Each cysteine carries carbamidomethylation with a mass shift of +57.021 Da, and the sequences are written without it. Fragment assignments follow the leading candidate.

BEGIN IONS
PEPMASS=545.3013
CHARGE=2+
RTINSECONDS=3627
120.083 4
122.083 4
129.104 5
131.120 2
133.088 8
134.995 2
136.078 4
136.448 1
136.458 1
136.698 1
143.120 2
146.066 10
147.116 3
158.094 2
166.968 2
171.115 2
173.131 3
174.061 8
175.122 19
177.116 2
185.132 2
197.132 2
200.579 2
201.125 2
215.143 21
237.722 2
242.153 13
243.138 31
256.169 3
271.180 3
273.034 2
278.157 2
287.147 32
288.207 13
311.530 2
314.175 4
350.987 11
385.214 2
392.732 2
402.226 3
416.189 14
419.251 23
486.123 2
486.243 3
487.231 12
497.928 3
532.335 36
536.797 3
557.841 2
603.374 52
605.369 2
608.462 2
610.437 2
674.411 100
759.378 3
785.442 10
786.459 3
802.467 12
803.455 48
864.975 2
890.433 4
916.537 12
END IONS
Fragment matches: 175.12 y1 +R | 288.21 y2 +L | 419.25 y3 +M | 532.34 y4 +L | 603.37 y5 +A | 674.41 y6 +A | 802.47 y7 +Q | 158.09 y1-NH3 | 271.18 y2-NH3 | 402.23 y3-NH3 | 785.44 y7-NH3 | 536.80 p-NH3++ | 185.13 int AL | 242.15 int LQ | 256.17 int AAL
Hits:
- [+43.0058]-MLQAALMLR [99%]
Mods: carbamylation on the N-terminus
Elemental formula: C46H84N14O12S2
Precursor mass error: +4.2 ppm
Bonds covered: 7 of 8
Protein match: Bifunctional epoxide hydrolase 2 (EPHX2, P34913)
Organism: Homo sapiens
Order not fixed by the main ion series: M1-L2

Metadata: Organism: Homo sapiens. For these spectra the fragmentation method was HCD.